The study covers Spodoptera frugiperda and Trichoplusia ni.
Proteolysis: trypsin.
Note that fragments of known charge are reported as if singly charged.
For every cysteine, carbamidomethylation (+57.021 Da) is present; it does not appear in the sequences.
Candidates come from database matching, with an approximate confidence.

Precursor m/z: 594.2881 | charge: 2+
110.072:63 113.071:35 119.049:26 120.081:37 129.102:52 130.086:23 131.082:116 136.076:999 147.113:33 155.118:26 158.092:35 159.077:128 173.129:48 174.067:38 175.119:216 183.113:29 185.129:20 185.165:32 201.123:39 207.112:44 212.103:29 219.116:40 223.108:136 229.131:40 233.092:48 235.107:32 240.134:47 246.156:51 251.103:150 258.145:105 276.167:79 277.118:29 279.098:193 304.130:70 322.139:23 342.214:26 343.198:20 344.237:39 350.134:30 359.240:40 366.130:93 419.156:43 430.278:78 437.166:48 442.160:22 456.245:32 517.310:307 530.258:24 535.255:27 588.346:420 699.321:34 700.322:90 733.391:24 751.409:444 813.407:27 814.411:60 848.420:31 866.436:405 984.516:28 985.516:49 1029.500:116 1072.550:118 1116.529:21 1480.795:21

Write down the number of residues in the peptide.
It has 11 residues.

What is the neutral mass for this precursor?
Subtract 1.00728 from the m/z and multiply the result by 2: 1186.562 Da.

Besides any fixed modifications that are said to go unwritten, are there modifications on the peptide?
Negative.

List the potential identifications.
ASYDYASALAR
Confidence in the match: firm, 99%
Next best: -

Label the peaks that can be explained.
| m/z | ion |
|---|---|
| 136.076 | immonium Y |
| 751.409 | y7 |
| 588.346 | y6 |
| 866.436 | y8 |
| 517.310 | y5 |
| 175.119 | y1 |
| 279.098 | int(YD) |
| 251.103 | int(SY) |
| 223.108 | int(SY-CO) |
| 159.077 | b2 |
| 1029.500 | y9 |
| 131.082 | a2 |
| 366.130 | int(SYD) |
| 430.278 | y4 |
| 304.130 | b3-H2O |
| 246.156 | y2 |
| 437.166 | b4 |
| 233.092 | int(SY-H2O) |
| 207.112 | int(YA-CO) |
| 419.156 | b4-H2O |
| 359.240 | y3 |
| 229.131 | y2-NH3 |
| 158.092 | y1-NH3 |
| 235.107 | int(YA) |
| 848.420 | y8-H2O |
| 350.134 | int(DYA) |
| 342.214 | y3-NH3 |
| 322.139 | b3 |
| 442.160 | int(YDY) |
| 1116.529 | y10 |
| 343.198 | int(ASAL) |
| 185.129 | int(AL) |

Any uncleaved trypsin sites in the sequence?
No, none.